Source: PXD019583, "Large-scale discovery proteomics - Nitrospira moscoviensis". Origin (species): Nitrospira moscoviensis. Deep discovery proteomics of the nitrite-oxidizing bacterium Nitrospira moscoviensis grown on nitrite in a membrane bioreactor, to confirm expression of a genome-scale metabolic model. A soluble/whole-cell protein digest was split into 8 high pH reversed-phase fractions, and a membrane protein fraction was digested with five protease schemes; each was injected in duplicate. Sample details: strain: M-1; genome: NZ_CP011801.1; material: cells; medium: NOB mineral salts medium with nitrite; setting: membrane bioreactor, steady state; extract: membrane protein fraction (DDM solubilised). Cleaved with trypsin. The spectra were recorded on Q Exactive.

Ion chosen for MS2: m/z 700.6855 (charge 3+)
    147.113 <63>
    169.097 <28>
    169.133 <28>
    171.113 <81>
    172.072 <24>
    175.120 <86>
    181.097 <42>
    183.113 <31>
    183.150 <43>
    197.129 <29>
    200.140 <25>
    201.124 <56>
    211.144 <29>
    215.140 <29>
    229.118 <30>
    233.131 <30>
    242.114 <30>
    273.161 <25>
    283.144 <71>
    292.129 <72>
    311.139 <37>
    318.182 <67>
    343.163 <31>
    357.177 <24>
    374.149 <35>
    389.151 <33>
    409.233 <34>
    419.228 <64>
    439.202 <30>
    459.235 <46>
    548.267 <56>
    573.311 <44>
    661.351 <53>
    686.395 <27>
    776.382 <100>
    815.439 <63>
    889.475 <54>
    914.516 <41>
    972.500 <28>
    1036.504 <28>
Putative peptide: AVFYQVDLQM[Oxidation]IDLESNAK (prob. 0.99)
Mass error: +4.8 ppm
Intensity explained: 43%
Observed mass: 2099.035 Da
Ions assigned:
| m/z | ion |
|---|---|
| 776.382 | y7 |
| 171.113 | b2 |
| 318.182 | b3 |
| 419.228 | y4 |
| 147.113 | y1 |
| 201.124 | y2-NH3 |
| 548.267 | y5 |
| 889.475 | y8 |
| 661.351 | y6 |
| 343.163 | internal QVD |
| 439.202 | internal FYQ |
| 972.500 | y9-CH4SO |
| 1036.504 | y9 |
| 200.140 | y2-H2O |
| 357.177 | internal DLQ |